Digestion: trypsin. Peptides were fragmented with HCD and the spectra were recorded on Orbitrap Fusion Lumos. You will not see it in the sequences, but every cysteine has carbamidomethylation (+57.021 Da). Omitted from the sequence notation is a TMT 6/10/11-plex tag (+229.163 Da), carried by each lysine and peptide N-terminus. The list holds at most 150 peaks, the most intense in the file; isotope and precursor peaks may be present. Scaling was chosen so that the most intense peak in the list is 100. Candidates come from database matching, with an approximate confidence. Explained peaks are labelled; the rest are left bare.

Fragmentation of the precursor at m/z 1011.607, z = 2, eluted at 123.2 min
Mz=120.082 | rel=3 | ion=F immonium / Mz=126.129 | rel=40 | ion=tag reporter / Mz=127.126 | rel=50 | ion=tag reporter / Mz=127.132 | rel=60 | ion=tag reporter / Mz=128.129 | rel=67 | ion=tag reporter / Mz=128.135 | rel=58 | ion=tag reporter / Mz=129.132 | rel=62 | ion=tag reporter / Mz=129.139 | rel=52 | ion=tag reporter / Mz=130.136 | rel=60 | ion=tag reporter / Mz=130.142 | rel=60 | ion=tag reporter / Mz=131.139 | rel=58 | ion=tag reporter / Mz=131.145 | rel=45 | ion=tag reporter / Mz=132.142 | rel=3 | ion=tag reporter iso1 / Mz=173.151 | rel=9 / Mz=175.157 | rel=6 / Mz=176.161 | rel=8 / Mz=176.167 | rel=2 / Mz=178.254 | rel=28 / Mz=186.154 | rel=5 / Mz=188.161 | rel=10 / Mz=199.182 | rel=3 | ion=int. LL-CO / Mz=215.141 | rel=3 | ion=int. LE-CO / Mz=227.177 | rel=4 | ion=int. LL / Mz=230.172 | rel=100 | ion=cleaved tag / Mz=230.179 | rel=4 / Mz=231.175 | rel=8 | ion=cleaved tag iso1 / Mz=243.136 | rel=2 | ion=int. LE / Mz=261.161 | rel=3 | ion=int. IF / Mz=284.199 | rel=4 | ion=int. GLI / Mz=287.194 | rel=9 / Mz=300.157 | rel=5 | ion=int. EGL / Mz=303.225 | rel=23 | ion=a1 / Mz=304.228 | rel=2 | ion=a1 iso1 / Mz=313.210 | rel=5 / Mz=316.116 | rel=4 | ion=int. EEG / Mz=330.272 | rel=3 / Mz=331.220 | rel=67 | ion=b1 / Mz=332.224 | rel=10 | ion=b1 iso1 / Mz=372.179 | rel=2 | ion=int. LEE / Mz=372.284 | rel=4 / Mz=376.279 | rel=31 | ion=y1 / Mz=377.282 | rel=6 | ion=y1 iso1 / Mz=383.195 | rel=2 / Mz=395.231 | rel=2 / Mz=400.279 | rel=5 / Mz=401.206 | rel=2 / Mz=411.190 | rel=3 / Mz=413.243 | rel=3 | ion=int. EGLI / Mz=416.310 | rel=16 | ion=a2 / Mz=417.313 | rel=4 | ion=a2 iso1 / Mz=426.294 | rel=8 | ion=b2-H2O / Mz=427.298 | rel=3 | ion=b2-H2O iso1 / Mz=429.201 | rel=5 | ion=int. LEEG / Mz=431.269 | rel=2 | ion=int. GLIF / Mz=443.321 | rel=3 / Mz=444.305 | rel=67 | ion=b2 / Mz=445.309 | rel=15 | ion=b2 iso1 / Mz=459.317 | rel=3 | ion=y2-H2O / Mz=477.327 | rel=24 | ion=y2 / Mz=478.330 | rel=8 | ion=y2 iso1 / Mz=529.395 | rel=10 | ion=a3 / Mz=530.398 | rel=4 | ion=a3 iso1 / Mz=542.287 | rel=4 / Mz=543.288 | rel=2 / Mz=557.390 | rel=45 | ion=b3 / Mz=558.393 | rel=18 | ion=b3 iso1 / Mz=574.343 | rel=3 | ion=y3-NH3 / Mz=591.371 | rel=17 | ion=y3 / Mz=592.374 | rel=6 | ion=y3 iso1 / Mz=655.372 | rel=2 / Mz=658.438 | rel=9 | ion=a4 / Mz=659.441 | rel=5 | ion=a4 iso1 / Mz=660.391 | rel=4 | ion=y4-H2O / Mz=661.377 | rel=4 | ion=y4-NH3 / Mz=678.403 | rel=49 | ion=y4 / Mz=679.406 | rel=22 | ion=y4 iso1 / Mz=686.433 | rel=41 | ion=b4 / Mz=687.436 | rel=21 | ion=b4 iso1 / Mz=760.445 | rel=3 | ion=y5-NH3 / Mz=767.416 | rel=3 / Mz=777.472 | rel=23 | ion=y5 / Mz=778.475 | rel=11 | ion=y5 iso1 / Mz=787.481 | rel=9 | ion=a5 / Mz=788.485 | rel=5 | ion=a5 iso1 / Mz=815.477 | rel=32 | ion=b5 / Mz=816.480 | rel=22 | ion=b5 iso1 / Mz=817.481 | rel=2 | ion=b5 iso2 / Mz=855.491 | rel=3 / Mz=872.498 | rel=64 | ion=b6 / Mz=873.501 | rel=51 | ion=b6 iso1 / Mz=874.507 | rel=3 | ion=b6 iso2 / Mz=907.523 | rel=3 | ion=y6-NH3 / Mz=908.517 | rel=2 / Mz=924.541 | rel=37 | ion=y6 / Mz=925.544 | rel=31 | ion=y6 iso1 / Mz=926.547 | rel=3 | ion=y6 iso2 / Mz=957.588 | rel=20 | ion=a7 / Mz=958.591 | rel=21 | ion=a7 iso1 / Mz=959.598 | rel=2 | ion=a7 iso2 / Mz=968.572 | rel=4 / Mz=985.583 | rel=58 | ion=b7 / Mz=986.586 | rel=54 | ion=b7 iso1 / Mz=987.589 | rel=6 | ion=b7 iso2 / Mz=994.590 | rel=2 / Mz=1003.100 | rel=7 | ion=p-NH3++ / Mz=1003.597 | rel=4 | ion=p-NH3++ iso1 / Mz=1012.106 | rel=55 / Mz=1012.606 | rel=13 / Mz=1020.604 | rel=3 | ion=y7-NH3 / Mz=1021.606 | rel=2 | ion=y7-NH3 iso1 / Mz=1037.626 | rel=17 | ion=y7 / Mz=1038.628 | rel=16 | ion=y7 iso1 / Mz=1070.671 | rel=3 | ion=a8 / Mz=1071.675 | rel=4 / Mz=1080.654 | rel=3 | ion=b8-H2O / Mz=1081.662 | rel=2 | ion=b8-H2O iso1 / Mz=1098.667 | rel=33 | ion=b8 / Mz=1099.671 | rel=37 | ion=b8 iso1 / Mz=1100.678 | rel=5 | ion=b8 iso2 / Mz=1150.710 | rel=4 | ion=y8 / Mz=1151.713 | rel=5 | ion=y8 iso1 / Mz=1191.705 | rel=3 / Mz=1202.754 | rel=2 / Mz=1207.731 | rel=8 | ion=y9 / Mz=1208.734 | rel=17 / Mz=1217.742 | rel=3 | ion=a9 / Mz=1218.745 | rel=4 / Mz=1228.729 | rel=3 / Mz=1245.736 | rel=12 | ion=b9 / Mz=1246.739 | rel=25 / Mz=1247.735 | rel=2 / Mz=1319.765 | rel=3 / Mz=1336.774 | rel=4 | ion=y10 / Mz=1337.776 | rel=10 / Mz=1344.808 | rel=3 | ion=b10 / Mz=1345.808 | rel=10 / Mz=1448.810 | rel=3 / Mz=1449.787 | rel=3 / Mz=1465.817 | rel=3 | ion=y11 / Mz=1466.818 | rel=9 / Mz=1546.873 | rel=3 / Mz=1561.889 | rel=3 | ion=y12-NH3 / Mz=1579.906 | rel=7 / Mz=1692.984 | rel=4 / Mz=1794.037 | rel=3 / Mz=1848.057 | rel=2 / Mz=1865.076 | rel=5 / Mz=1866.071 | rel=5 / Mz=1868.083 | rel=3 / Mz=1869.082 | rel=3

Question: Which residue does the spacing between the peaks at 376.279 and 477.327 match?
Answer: Observed difference: 101.048. Matching residue: threonine (T). Residue mass: 101.048.

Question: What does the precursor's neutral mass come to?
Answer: It is 2021.199 Da, since (m/z − 1.00728) × 2 gives that value.

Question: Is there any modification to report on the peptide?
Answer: No, nothing to report.

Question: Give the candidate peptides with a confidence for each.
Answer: TLLEEGLIFVSNTK, secure